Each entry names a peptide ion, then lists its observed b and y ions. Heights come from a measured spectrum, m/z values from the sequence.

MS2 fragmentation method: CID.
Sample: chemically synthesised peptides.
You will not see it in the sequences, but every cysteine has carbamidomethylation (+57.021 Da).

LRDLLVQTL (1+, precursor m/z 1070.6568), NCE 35
<pre>
385.219 (13) (b3),
498.303 (3) (b4),
611.388 (7) (b5),
710.456 (11) (b6),
838.515 (14) (b7),
939.562 (13) (b8),
957.573 (100) (y8)
</pre>

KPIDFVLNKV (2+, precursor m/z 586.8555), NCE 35
<pre>
226.155 (58) (b2),
246.181 (18) (y2),
339.239 (38) (b3),
360.224 (15) (y3),
417.740 (1) (y7++),
454.266 (46) (b4),
464.269 (2) (b8++),
473.308 (25) (y4),
474.282 (6) (y8++),
522.808 (40) (y9++),
528.316 (77) (b9++),
572.377 (16) (y5),
601.334 (15) (b5),
700.403 (72) (b6),
719.445 (45) (y6),
813.487 (100) (b7),
834.472 (29) (y7),
927.530 (84) (b8),
947.556 (21) (y8),
1044.609 (62) (y9),
1055.625 (6) (b9)
</pre>

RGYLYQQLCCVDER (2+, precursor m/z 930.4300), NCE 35
<pre>
304.162 (28) (y2),
419.188 (1) (y3),
490.277 (1) (b4),
511.775 (1) (b8++),
518.257 (2) (y4),
591.790 (2) (b9++),
653.341 (2) (b5),
671.805 (3) (b10++),
678.288 (3) (y5),
685.795 (2) (y10++),
742.337 (3) (y11++),
781.399 (6) (b6),
823.869 (2) (y12++),
838.318 (2) (y6),
843.374 (3) (b13++),
852.379 (4) (y13++),
909.458 (8) (b7),
951.402 (2) (y7),
1022.542 (6) (b8),
1079.461 (2) (y8),
1182.572 (5) (b9),
1342.603 (2) (b10),
1370.583 (1) (y10),
1441.672 (6) (b11),
1556.698 (100) (b12),
1685.741 (8) (b13),
1703.752 (5) (y13)
</pre>

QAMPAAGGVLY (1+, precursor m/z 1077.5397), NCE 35
<pre>
428.196 (1) (b4),
499.233 (5) (b5),
508.277 (2) (y5),
570.270 (10) (b6),
579.314 (7) (y6),
627.292 (5) (b7),
684.313 (5) (b8),
747.404 (100) (y8),
783.382 (53) (b9),
878.444 (42) (y9),
896.466 (71) (b10)
</pre>